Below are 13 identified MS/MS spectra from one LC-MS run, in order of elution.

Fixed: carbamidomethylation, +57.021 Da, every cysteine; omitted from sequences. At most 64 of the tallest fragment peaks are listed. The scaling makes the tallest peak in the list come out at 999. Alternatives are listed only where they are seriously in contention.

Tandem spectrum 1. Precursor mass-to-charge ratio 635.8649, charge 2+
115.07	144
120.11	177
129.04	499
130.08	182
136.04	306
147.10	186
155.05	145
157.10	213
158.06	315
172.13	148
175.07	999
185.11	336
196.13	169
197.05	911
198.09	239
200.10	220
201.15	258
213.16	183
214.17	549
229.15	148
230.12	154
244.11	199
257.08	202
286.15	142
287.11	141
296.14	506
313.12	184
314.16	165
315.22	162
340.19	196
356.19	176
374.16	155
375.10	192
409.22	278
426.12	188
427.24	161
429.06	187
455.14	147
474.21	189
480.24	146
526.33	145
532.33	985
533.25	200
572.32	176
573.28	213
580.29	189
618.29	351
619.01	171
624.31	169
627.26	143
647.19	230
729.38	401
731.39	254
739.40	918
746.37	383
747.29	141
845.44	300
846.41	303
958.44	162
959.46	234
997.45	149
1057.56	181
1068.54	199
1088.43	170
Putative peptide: GRVLVVDGGGSVR
How sure: very strong, 99%
Theoretical neutral mass: 1269.7153 Da
Ion assignments: 175.07 [y1]; 532.33 [y6]; 647.19 [y7]; 746.37 [y8]; 845.44 [y9]; 958.44 [y10]; 1057.56 [y11]; 214.17 [b2]; 313.12 [b3]; 624.31 [b6]; 739.40 [b7]; 997.45 [b11]; 157.10 [y1-H2O]; 158.06 [y1-NH3]; 729.38 [y8-NH3]; 196.13 [b2-H2O]; 197.05 [b2-NH3]; 296.14 [b3-NH3]; 409.22 [b4-NH3]; 533.25 [y6 13C]; 747.29 [y8 13C]

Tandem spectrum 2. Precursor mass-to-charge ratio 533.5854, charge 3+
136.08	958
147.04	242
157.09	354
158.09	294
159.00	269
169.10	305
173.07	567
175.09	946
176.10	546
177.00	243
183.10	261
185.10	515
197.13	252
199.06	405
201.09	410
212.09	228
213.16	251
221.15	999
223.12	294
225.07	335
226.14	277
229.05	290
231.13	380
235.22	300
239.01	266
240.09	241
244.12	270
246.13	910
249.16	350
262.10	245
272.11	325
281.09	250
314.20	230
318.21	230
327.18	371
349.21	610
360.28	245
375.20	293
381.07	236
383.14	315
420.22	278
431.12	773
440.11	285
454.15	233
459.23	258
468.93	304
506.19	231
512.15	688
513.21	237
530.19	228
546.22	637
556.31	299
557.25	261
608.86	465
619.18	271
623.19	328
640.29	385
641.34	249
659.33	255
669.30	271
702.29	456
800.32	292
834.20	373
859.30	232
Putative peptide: KVFFNYCQYSSR
How sure: very strong, 99%
Theoretical neutral mass: 1597.7347 Da
Ion assignments: 175.09 [y1]; 262.10 [y2]; 349.21 [y3]; 512.15 [y4]; 640.29 [y5]; 800.32 [y6]; 375.20 [b3]; 669.30 [b10^2]; 157.09 [y1-H2O]; 244.12 [y2-H2O]; 136.08 [Imm-Y]; 513.21 [y4 13C]

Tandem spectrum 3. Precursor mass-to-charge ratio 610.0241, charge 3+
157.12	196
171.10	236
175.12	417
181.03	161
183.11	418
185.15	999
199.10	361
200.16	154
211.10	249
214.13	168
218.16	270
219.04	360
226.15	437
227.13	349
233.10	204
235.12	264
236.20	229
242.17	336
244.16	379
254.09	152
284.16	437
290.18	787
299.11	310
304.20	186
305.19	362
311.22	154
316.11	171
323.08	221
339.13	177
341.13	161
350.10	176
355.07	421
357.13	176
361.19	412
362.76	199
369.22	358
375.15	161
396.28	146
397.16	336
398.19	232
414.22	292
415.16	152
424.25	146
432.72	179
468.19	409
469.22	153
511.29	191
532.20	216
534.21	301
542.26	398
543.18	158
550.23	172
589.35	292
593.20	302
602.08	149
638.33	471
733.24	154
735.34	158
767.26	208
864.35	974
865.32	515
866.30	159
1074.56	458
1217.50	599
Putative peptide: VLKGIDKPIPEGLYSAK
How sure: very strong, 99%
Theoretical neutral mass: 1827.0506 Da
Ion assignments: 218.16 [y2]; 305.19 [y3]; 468.19 [y4]; 638.33 [y6]; 767.26 [y7]; 864.35 [y8]; 432.72 [y8^2]; 1074.56 [y10]; 602.08 [y11^2]; 341.13 [b3]; 171.10 [b3^2]; 511.29 [b5]; 735.34 [y14-H2O^2]; 185.15 [a2]; 469.22 [y4 13C]; 865.32 [y8 13C]

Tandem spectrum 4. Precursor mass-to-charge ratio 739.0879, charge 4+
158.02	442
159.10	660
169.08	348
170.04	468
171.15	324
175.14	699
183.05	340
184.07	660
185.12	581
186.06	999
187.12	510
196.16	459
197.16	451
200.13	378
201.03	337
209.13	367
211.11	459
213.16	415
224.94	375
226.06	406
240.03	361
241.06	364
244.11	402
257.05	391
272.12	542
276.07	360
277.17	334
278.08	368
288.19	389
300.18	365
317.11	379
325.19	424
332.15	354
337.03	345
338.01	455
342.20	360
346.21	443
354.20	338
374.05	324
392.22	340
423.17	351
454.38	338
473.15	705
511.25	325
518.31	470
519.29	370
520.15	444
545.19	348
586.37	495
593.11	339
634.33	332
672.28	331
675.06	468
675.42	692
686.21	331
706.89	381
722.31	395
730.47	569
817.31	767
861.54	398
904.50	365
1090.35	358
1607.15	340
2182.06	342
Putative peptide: KDESTEKFYNGDCAMTTASSGSLANIR
How sure: strong, 90%
Theoretical neutral mass: 2952.3230 Da
Ion assignments: 175.14 [y1]; 288.19 [y2]; 473.15 [y4]; 586.37 [y5]; 730.47 [y7]; 817.31 [y8]; 904.50 [y9]; 244.11 [b2]; 593.11 [b15^3]

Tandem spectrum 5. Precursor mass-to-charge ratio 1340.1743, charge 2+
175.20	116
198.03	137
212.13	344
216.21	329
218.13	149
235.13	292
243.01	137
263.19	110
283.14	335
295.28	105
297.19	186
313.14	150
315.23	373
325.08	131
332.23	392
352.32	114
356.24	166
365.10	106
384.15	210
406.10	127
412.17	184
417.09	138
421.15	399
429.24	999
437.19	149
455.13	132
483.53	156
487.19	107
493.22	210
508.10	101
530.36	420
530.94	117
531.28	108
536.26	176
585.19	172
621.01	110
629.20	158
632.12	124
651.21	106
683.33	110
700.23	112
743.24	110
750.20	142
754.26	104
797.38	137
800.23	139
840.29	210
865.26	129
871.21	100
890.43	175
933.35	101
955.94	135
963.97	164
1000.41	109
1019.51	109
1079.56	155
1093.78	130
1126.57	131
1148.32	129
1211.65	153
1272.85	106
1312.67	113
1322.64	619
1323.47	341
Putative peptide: SKVKDQNYYSVAVNAGYYVTPNAK
How sure: very strong, 99%
Theoretical neutral mass: 2678.3340 Da
Ion assignments: 218.13 [y2]; 332.23 [y3]; 429.24 [y4]; 530.36 [y5]; 216.21 [b2]; 315.23 [b3]; 1126.57 [b9]; 1312.67 [b11]; 297.19 [b3-H2O]

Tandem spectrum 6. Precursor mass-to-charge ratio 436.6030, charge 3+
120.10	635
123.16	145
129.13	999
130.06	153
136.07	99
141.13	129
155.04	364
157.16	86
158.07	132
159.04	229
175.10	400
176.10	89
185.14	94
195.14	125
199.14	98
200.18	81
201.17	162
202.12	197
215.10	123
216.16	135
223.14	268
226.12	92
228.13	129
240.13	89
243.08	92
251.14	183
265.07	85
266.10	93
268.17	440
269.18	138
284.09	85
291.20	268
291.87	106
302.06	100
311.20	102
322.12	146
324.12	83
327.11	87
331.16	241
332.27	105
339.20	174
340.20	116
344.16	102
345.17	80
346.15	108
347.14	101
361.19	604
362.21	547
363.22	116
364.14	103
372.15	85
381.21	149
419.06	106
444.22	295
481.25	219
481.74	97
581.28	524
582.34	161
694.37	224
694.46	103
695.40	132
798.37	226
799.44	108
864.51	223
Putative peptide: FKAPGLLHIVGR
How sure: very strong, 99%
Theoretical neutral mass: 1306.7874 Da
Ion assignments: 175.10 [y1]; 331.16 [y3]; 581.28 [y5]; 694.37 [y6]; 481.25 [y9^2]; 251.14 [b5^2]; 158.07 [y1-NH3]; 215.10 [y2-NH3]; 444.22 [y4 or b4]; 864.51 [y8 or b8]; 120.10 [Imm-F]; 582.34 [y5 13C]

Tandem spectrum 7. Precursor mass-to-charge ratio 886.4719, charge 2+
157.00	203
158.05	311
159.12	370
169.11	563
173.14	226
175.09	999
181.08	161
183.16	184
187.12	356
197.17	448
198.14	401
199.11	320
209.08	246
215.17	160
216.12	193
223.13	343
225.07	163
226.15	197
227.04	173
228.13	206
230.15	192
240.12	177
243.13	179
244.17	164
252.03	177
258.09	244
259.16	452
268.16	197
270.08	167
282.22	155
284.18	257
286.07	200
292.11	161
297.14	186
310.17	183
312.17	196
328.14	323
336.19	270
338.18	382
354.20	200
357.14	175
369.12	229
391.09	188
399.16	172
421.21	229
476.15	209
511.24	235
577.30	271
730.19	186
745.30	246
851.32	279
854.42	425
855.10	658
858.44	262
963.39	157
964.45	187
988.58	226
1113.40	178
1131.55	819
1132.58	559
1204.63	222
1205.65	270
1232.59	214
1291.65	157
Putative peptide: [Gln->pyro-Glu]-QLLM[Oxidation]RPAISASESITR
How sure: strong, 90%
Theoretical neutral mass: 1770.9298 Da
Ion assignments: 175.09 [y1]; 476.15 [y4]; 963.39 [y9]; 1131.55 [y11]; 225.07 [b2]; 338.18 [b3]; 157.00 [y1-H2O]; 258.09 [y2-H2O]; 745.30 [y7-H2O]; 197.17 [a2]; 310.17 [a3]; 1132.58 [y11 13C]

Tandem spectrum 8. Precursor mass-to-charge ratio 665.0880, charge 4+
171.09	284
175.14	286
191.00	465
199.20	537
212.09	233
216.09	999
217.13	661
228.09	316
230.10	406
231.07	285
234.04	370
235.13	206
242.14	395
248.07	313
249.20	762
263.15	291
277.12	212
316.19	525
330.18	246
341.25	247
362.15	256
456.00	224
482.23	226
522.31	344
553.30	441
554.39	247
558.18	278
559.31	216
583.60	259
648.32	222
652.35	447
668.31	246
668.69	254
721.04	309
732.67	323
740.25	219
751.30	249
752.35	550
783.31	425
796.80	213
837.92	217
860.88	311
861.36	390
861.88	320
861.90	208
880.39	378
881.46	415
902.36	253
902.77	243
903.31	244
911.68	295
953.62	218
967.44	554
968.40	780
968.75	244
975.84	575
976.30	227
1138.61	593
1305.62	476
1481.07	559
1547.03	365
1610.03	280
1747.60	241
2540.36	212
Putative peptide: SGIGGADGKHGLHEYLQTQVVYLQS
How sure: strong, 90%
Theoretical neutral mass: 2656.3245 Da
Ion assignments: 234.04 [y2]; 558.18 [b7]; 880.39 [b10]; 740.25 [b15^2]; 796.80 [b16^2]; 911.68 [b18^2]; 975.84 [b19^2]; 330.18 [y3-NH3]; 902.36 [b18-H2O^2]; 230.10 [a3]; 860.88 [b17^2 or y14^2]

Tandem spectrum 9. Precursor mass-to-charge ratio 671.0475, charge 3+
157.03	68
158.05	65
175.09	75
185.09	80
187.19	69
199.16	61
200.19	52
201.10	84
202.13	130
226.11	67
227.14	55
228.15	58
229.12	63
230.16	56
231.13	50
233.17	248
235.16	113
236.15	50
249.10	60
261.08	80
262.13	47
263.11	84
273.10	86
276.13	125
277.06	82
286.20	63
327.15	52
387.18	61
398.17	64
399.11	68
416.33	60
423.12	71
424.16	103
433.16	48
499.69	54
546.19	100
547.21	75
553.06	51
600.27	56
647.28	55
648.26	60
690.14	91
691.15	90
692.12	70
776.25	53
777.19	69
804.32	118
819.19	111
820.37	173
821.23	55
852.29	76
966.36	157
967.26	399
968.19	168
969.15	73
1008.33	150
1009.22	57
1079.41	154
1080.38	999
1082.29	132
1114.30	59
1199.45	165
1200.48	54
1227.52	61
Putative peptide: SNAVDLIVSDKIGLPGTRR
How sure: strong, 90%
Theoretical neutral mass: 2010.1222 Da
Ion assignments: 175.09 [y1]; 1199.45 [y11]; 820.37 [y15^2]; 202.13 [b2]; 273.10 [b3]; 185.09 [b2-NH3]; 1200.48 [y11 13C]

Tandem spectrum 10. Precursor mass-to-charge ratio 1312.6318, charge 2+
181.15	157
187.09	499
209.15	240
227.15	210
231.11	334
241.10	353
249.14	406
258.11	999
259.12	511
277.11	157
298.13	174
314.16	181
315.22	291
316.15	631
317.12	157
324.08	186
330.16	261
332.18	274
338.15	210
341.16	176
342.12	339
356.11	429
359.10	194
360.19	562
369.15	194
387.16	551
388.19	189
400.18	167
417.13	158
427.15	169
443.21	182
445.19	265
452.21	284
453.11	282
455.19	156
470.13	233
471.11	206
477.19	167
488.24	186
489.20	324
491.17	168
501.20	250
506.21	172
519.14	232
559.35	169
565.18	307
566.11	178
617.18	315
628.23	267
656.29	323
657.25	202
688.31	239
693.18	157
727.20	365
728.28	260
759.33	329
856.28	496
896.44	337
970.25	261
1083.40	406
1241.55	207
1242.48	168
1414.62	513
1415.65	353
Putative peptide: AGEEFTIDVTFPEEYHAENLKGK
How sure: strong, 85%
Theoretical neutral mass: 2623.2442 Da
Ion assignments: 332.18 [y3]; 445.19 [y4]; 559.35 [y5]; 688.31 [y6]; 759.33 [y7]; 896.44 [y8]; 1414.62 [y12]; 258.11 [b3]; 387.16 [b4]; 187.09 [y2-NH3]; 314.16 [y3-H2O]; 315.22 [y3-NH3]; 369.15 [b4-H2O]; 617.18 [b6-H2O]; 359.10 [a4]; 506.21 [a5]; 388.19 [b4 13C]; 1415.65 [y12 13C]

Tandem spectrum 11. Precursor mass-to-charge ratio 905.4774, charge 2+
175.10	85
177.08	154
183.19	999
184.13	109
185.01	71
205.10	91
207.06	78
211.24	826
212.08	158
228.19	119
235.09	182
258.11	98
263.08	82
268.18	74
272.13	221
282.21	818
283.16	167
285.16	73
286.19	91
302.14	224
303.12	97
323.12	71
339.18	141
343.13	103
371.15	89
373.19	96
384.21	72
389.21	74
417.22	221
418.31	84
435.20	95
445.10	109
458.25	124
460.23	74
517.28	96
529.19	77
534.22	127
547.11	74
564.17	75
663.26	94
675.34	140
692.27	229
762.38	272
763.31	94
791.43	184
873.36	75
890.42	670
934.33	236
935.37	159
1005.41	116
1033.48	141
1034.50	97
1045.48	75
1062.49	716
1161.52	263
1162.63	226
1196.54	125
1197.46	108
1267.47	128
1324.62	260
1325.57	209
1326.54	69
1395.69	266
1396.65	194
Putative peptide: GFPLAYVGDVVGTGSSRK
How sure: very strong, 99%
Theoretical neutral mass: 1808.9421 Da
Ion assignments: 303.12 [y2]; 534.22 [y5]; 692.27 [y7]; 791.43 [y8]; 890.42 [y9]; 1005.41 [y10]; 1062.49 [y11]; 1161.52 [y12]; 1324.62 [y13]; 663.26 [y13^2]; 1395.69 [y14]; 205.10 [b2]; 302.14 [b3]; 285.16 [y2-H2O]; 286.19 [y2-NH3]; 373.19 [y3-NH3]; 460.23 [y4-NH3]; 517.28 [y5-NH3]; 675.34 [y7-NH3]; 873.36 [y9-NH3]; 1045.48 [y11-NH3]; 177.08 [a2]; 458.25 [a5]; 1162.63 [y12 13C]; 1325.57 [y13 13C]; 1396.65 [y14 13C]

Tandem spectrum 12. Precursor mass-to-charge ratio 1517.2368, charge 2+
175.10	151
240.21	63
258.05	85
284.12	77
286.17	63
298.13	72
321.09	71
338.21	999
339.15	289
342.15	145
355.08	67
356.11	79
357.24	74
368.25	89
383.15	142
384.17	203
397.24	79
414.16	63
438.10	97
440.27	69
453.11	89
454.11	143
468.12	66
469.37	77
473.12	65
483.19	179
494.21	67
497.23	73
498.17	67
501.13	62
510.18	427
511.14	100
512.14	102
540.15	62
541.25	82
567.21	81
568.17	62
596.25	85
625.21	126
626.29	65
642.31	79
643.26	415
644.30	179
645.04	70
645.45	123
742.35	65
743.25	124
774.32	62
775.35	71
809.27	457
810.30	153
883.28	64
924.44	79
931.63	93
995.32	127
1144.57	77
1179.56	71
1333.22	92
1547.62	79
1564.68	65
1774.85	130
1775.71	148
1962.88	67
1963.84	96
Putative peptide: VSEQGVGELTASTPLQEQAIADALDGDYR
How sure: strong, 90%
Theoretical neutral mass: 3032.4575 Da
Ion assignments: 175.10 [y1]; 338.21 [y2]; 453.11 [y3]; 510.18 [y4]; 625.21 [y5]; 809.27 [y7]; 924.44 [y8]; 995.32 [y9]; 1179.56 [y11]; 1564.68 [y14]; 1774.85 [y16]; 1962.88 [y18]; 501.13 [b5]; 321.09 [y2-NH3]; 1547.62 [y14-NH3]; 298.13 [b3-H2O]; 483.19 [b5-H2O]; 473.12 [a5]; 511.14 [y4 13C]; 626.29 [y5 13C]; 810.30 [y7 13C]; 1775.71 [y16 13C]; 1963.84 [y18 13C]

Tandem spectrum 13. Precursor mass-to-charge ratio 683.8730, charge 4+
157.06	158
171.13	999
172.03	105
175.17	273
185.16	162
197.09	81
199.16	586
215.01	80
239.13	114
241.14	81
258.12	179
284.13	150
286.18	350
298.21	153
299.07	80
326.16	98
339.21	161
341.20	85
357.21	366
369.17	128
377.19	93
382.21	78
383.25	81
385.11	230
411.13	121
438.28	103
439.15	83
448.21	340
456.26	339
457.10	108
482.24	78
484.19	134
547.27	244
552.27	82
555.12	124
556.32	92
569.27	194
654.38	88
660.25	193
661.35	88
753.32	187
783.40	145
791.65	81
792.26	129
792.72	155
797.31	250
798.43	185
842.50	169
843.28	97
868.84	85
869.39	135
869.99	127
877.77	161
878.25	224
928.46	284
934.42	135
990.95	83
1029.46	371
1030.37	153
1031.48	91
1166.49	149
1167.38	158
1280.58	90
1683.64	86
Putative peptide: VVVNGIVALLATGGSTNHTMHLVAMAR
How sure: very strong, 99%
Theoretical neutral mass: 2731.4626 Da
Ion assignments: 175.17 [y1]; 377.19 [y3]; 448.21 [y4]; 547.27 [y5]; 660.25 [y6]; 797.31 [y7]; 928.46 [y8]; 1029.46 [y9]; 1166.49 [y10]; 1280.58 [y11]; 792.26 [y15^2]; 1683.64 [y16]; 842.50 [y16^2]; 878.25 [y17^2]; 934.42 [y18^2]; 990.95 [y19^2]; 199.16 [b2]; 298.21 [b3]; 341.20 [b7^2]; 157.06 [y1-H2O]; 171.13 [a2]; 661.35 [y6 13C]; 1030.37 [y9 13C]

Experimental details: The analysed material came from Escherichia coli. The sample: material: cells. Cleavage enzyme: trypsin. The peptides were measured on Orbitrap Fusion Lumos. Expect fragment mass errors of up to 0.5 m/z.